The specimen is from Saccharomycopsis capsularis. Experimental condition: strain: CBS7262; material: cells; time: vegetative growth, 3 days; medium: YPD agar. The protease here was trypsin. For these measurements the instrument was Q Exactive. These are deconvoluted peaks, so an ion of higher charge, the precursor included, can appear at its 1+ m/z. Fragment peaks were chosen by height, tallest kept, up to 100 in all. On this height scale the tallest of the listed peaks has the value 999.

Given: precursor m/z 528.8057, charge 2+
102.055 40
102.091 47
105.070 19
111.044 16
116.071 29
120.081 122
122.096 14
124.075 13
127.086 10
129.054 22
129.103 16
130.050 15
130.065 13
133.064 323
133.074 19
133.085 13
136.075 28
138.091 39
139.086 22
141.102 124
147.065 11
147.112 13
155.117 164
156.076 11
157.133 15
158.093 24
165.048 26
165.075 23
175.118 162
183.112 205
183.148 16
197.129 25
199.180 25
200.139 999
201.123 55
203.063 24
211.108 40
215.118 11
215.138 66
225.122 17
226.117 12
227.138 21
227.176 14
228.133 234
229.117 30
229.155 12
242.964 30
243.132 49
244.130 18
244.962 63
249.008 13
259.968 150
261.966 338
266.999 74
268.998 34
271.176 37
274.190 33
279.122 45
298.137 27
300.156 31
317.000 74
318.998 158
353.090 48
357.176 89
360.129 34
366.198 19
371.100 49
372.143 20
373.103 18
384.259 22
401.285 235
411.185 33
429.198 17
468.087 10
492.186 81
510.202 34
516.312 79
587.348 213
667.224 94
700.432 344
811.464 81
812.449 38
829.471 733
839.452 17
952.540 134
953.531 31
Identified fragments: y_1 +R (175.118) | y_3 +LI (401.285) | y_4 +D (516.312) | y_5 +A (587.348) | y_6 +L (700.432) | y_7 +E (829.471) | b_2 +NI (228.133) | b_3 +E (357.176) | y_1-NH3 (158.093) | y_2-NH3 (271.176) | y_3-NH3 (384.259) | y_7-H2O (811.464) | y_7-NH3 (812.449) | b_2-NH3 (211.108) | a_2 (200.139) | internal LI-CO (199.180) | internal DL-CO (201.123) | internal IE-CO (215.138) | internal IE-H2O (225.122) | internal LI (227.176) | internal DL (229.117) | internal IE (243.132) | internal LAD (300.156) | internal ELAD (429.198) | imm. E (102.055)
First choice: NIELADLIR (99%)
Modifications: none
Formula: C46H81N13O15
Theoretical neutral mass: 1055.5975 Da
Backbone bonds with an ion: 6 of 8
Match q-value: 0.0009
Observed mass: 1055.597 Da